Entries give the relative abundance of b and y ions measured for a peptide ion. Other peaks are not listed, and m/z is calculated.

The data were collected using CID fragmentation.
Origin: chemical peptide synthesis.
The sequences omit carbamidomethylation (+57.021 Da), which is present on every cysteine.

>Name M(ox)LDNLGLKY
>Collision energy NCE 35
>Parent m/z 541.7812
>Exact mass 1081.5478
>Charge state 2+
m/e	Relative	Annotation
182.081	0.20	y1
261.127	0.22	b2
310.176	1.00	y2
376.154	0.12	b3
423.260	0.14	y3
451.244	0.22	b8^2
480.282	0.58	y4
490.197	0.12	b4
593.366	0.16	y5
603.281	0.36	b5
660.302	0.12	b6
707.409	0.24	y6
773.386	0.96	b7
822.436	0.90	y7
901.481	0.32	b8
935.520	0.08	y8
END

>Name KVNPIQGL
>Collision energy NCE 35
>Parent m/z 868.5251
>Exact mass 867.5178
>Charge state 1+
m/e	Relative	Annotation
317.182	0.13	y3
342.214	0.14	b3
430.266	0.03	y4
439.266	0.03	b4
527.319	1.00	y5
552.350	0.49	b5
641.362	0.41	y6
680.409	0.74	b6
737.430	0.31	b7
740.430	0.05	y7
END

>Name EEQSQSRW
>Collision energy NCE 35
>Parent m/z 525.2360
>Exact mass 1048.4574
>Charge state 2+
m/e	Relative	Annotation
205.097	0.48	y1
259.092	0.04	b2
361.198	0.27	y2
387.151	0.22	b3
396.193	0.24	y6^2
423.191	0.08	b7^2
448.230	1.00	y3
460.715	0.02	y7^2
474.183	0.02	b4
576.289	0.25	y4
602.242	0.09	b5
663.321	0.44	y5
689.274	0.03	b6
791.379	0.15	y6
845.375	0.30	b7
END

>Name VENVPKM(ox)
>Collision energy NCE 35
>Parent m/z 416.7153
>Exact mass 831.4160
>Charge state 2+
m/e	Relative	Annotation
166.053	0.05	y1
229.118	0.47	b2
245.638	0.01	y4^2
294.148	0.04	y2
302.660	0.05	y5^2
343.161	0.17	b3
367.181	0.03	y6^2
391.201	0.59	y3
442.230	0.34	b4
490.269	0.13	y4
604.312	1.00	y5
667.377	0.03	b6
733.355	0.04	y6
END

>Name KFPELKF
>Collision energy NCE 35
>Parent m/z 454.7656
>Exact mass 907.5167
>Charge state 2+
m/e	Relative	Annotation
166.086	0.13	y1
276.171	0.20	b2
294.181	0.05	y2
317.184	0.03	y5^2
372.226	0.07	b6^2
373.223	0.01	b3
390.718	0.06	y6^2
407.265	0.26	y3
502.266	0.18	b4
536.308	0.03	y4
615.350	0.29	b5
633.361	1.00	y5
743.445	0.24	b6
780.429	0.41	y6
END

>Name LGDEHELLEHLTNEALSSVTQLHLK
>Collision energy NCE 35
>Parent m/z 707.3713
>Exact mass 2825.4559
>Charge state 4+
m/e	Relative	Annotation
260.197	0.02	y2
370.227	0.05	y6^2
397.256	0.05	y3
397.688	0.01	b7^2
419.761	0.02	y7^2
454.230	0.02	b8^2
463.277	0.03	y8^2
480.600	0.02	y13^3
506.793	0.10	y9^2
510.340	0.08	y4
544.262	0.07	b14^3
552.241	0.03	b5
563.335	0.03	y10^2
567.941	0.07	b15^3
587.280	0.15	b10^2
597.664	0.04	y16^3
598.854	0.02	y11^2
605.635	0.05	b16^3
634.646	0.05	b17^3
638.398	0.09	y5
640.678	0.02	y17^3
643.822	0.09	b11^2
663.375	0.03	y12^2
678.372	0.02	y18^3
681.284	0.03	b6
694.346	0.06	b12^2
696.680	0.02	b19^3
716.067	0.02	y19^3
720.396	0.02	y13^2
730.362	0.09	b20^3
739.446	0.47	y6
751.368	0.06	b13^2
759.081	0.04	y20^3
770.920	0.13	y14^2
773.048	0.02	b21^3
794.368	0.04	b7
804.768	0.06	y21^3
810.743	0.03	b22^3
815.889	0.39	b14^2
827.462	0.09	y15^2
838.515	0.14	y7
847.782	0.03	y22^3
851.408	1.00	b15^2
856.429	0.22	b23^3
886.124	0.06	y23^3
894.124	0.20	b24^3
895.992	0.04	y16^2
905.131	0.08	y24^3
907.452	0.22	b8
907.950	0.20	b16^2
925.547	0.13	y8
951.466	0.11	b17^2
960.513	0.03	y17^2
994.982	0.05	b18^2
1012.579	0.17	y9
1036.495	0.06	b9
1044.516	0.05	b19^2
1125.663	0.03	y10
1159.069	0.03	b21^2
1215.611	0.04	b22^2
END

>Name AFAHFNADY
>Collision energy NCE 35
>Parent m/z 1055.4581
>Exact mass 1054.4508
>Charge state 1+
m/e	Relative	Annotation
427.209	0.15	b4
574.277	0.36	b5
629.257	0.04	y5
688.320	0.27	b6
759.357	0.53	b7
766.315	0.34	y6
837.353	0.20	y7
874.384	1.00	b8
984.421	0.02	y8
END

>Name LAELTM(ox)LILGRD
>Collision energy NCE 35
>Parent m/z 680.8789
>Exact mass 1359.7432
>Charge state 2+
m/e	Relative	Annotation
290.146	0.03	y2
314.171	0.02	b3
347.167	0.34	y3
427.255	0.03	b4
460.251	0.32	y4
524.297	0.02	y9^2
528.303	0.03	b5
573.336	0.10	y5
588.818	0.06	y10^2
614.360	1.00	b11^2
624.337	0.03	y11^2
686.420	0.03	y6
788.422	0.07	b7
833.455	0.05	y7
901.506	0.29	b8
934.503	0.11	y8
1014.590	0.39	b9
1047.587	0.04	y9
1071.612	0.04	b10
1176.629	0.03	y10
END

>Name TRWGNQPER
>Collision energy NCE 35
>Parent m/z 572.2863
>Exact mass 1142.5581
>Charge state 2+
m/e	Relative	Annotation
175.119	0.27	y1
258.156	0.21	b2
304.162	0.02	y2
372.183	0.03	b6^2
401.214	0.46	y3
420.709	0.01	b7^2
443.712	0.05	y7^2
444.235	0.05	b3
485.230	0.03	b8^2
501.257	0.06	b4
521.763	0.34	y8^2
529.273	0.10	y4
615.300	0.18	b5
643.316	0.07	y5
700.337	0.41	y6
743.358	0.65	b6
840.411	0.04	b7
886.417	1.00	y7
969.454	0.76	b8
END

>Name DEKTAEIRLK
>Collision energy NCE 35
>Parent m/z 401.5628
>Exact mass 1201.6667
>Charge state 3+
m/e	Relative	Annotation
130.602	0.05	y2^2
147.113	0.05	y1
245.077	0.07	b2
260.197	0.03	y2
265.195	1.00	y4^2
329.716	0.03	y5^2
337.653	0.03	b6^2
365.235	0.12	y6^2
373.172	0.07	b3
394.195	0.03	b7^2
415.758	0.20	y7^2
416.298	0.19	y3
472.246	0.12	b8^2
474.219	0.05	b4
479.806	0.66	y8^2
528.788	0.10	b9^2
529.382	0.25	y4
544.327	0.17	y9^2
545.257	0.05	b5
658.425	0.07	y5
674.299	0.15	b6
830.509	0.03	y7
END

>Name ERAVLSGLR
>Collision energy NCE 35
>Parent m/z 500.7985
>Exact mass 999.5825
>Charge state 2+
m/e	Relative	Annotation
175.119	0.07	y1
286.151	0.05	b2
322.708	0.05	y6^2
328.690	0.02	b6^2
345.224	0.03	y3
357.188	0.01	b3
432.257	0.10	y4
436.277	1.00	y8^2
456.257	0.02	b4
545.341	0.14	y5
569.341	0.04	b5
644.409	0.07	y6
656.373	0.03	b6
713.394	0.07	b7
715.446	0.23	y7
826.478	0.13	b8
END

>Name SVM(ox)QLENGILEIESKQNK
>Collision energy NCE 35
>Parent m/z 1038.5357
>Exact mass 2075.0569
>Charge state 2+
m/e	Relative	Annotation
334.143	0.03	b3
389.214	0.19	y3
462.202	0.05	b4
517.309	0.13	y4
544.801	0.02	y9^2
575.286	0.15	b5
601.343	0.02	y10^2
604.341	0.51	y5
629.854	0.07	y11^2
686.875	0.07	y12^2
704.328	0.12	b6
733.384	0.53	y6
751.396	0.05	y13^2
807.938	0.10	y14^2
818.371	0.16	b7
846.468	0.63	y7
871.968	0.08	y15^2
875.393	0.15	b8
908.461	0.20	b16^2
945.485	0.59	y16^2
965.483	0.21	b17^2
975.511	0.85	y8
988.477	0.24	b9
995.020	0.23	y17^2
1088.595	1.00	y9
1101.561	0.12	b10
1201.679	0.17	y10
1230.604	0.10	b11
1258.700	0.56	y11
1343.688	0.17	b12
1372.743	0.51	y12
1472.730	0.06	b13
1501.786	0.44	y13
1559.762	0.01	b14
1614.870	0.16	y14
1687.857	0.05	b15
1742.928	0.02	y15
1815.916	0.06	b16
1929.959	0.03	b17
END

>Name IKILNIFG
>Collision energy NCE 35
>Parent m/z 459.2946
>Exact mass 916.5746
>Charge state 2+
m/e	Relative	Annotation
223.108	0.44	y2
242.186	0.22	b2
336.192	0.19	y3
348.244	0.04	b6^2
355.270	0.12	b3
402.753	0.02	y7^2
421.779	0.62	b7^2
450.235	1.00	y4
468.354	0.66	b4
563.319	0.07	y5
582.397	0.19	b5
676.403	0.35	y6
695.481	0.60	b6
804.498	0.03	y7
842.550	0.04	b7
END